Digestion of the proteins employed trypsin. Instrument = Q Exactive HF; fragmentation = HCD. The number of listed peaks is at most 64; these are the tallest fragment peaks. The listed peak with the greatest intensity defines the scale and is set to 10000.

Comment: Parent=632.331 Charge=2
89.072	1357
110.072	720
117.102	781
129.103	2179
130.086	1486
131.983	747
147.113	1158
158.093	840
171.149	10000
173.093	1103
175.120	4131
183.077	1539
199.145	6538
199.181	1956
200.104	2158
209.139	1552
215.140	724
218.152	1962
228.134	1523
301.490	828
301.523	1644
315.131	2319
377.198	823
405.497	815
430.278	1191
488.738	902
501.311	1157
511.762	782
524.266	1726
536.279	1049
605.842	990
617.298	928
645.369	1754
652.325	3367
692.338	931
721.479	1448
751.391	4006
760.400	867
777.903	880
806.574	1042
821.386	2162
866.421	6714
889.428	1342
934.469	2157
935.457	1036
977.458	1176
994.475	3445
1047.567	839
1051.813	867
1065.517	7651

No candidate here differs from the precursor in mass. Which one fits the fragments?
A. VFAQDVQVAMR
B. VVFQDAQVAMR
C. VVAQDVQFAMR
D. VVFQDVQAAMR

VVAQDVQFAMR, listed as C.

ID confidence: secure, 99%
Labelled peaks: 158.09 (y(1)-NH3); 171.15 (a(2)); 175.12 (y(1)); 199.15 (b(2)); 200.10 (internal AQ); 228.13 (internal VQ); 315.13 (internal AQD); 377.20 (y(3)); 488.74 (y(8)-H2O²⁺); 524.27 (y(4)); 652.33 (y(5)); 751.39 (y(6)); 866.42 (y(7)); 977.46 (y(8)-NH3); 994.48 (y(8)); 1065.52 (y(9))